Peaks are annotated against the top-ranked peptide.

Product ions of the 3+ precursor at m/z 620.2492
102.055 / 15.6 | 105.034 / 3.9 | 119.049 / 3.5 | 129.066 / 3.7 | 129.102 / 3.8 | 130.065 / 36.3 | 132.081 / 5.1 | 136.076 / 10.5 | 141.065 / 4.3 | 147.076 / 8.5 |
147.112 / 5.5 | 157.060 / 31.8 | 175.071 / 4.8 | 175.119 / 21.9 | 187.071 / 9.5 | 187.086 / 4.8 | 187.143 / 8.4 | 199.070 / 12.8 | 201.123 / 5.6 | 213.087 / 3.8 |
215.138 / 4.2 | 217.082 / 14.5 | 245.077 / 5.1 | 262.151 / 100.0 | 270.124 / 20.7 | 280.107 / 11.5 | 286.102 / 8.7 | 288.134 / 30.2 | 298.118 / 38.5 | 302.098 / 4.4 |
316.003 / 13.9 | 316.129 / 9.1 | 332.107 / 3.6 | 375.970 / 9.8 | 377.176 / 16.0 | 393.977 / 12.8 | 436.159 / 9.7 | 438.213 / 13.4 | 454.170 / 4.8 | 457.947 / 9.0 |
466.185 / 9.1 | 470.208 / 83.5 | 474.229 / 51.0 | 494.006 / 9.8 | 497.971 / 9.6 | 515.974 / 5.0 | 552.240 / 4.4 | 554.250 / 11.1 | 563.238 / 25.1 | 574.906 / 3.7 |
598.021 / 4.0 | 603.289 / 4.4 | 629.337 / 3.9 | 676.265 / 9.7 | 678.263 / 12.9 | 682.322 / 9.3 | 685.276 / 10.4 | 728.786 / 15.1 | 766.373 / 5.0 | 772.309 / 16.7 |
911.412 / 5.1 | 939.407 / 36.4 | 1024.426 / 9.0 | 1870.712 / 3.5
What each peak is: 175.119 (y1), 262.151 (y2), 377.176 (y3), 474.229 (y4), 682.322 (y6), 939.407 (y8), 470.208 (y8²⁺), 563.238 (y10²⁺), 685.276 (y12²⁺), 728.786 (y13²⁺), 772.309 (y14²⁺), 316.129 (b2), 676.265 (y12-H2O²⁺), 298.118 (b2-H2O), 102.055 (a1), 288.134 (a2), 147.076 (internal-SS-CO), 157.060 (internal-SS-H2O), 175.071 (internal-SS), 187.071 (internal-GE), 199.070 (internal-SE-H2O), 213.087 (internal-PN[Deamidated]), 217.082 (internal-SE), 245.077 (internal-ED), 302.098 (internal-EDG), 332.107 (internal-SED), 466.185 (internal-PC[Carbamidomethyl]AH), 678.263 (internal-PC[Carbamidomethyl]AHPN[Deamidated])
Match: EWSSEDGEPC[Carbamidomethyl]AHPN[Deamidated]SR, very high, 99%
Modified residues: carbamidomethylation on C10 and deamidation on N14
Formula: C75H107N23O31S
Theoretical neutral mass: 1857.7224 Da
Precursor mass error: +1.8 ppm
Share of listed intensity explained: 68%
Source protein: Phosphoenolpyruvate carboxykinase, cytosolic [GTP] (PCK1, P35558)
Observed mass: 1857.726 Da

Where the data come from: Sampled organism(s): Homo sapiens. Experimental condition: material: colorectal tissue, microdissected cells (FFPE); clinical group: normal mucosa. For digestion, trypsin was used. Spectra were acquired by HCD fragmentation.